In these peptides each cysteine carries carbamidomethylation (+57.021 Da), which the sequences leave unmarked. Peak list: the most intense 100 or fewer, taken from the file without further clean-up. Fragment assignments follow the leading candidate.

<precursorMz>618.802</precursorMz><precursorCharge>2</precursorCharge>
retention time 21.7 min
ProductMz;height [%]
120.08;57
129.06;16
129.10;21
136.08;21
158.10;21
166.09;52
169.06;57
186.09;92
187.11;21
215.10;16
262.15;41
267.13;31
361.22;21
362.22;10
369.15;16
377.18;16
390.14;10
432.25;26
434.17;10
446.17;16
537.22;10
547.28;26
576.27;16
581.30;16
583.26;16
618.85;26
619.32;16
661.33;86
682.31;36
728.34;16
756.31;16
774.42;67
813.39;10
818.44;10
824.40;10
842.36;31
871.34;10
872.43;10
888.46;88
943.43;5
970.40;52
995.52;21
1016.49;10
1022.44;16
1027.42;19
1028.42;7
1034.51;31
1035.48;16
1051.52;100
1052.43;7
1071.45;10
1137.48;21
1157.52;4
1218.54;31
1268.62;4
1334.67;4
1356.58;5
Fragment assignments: Y immonium = 136.08, b2-NH3+ = 169.06, b2+ = 186.09, int(VS) = 187.11, y2+ = 262.15, y3+ = 361.22, y4+ = 432.25, b4-NH3+ = 446.17, y5+ = 547.28, b5+ = 576.27, y6+ = 661.33, y7+ = 774.42, y8+ = 888.46, y9-NH3+ = 1034.51, y9+ = 1051.52
What it could be:
1) GQYNLNDAVSR - 99%
Chemical formula: C51H81N17O19; Calculated monoisotopic mass: 1235.5895 Da; Matched intensity: 49%; Bond coverage: 8 of 10; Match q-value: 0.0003; Source protein: L-ascorbate oxidase homolog (LOC101515454, A0A1S2YJD9); Organism: Cicer arietinum; Order taken from the database: G1-Q2, S10-R11

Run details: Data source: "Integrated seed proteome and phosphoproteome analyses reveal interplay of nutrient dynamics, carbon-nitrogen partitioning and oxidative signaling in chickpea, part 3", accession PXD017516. Taxon: Cicer arietinum. The protease used was trypsin. Acquired on TripleTOF 6600.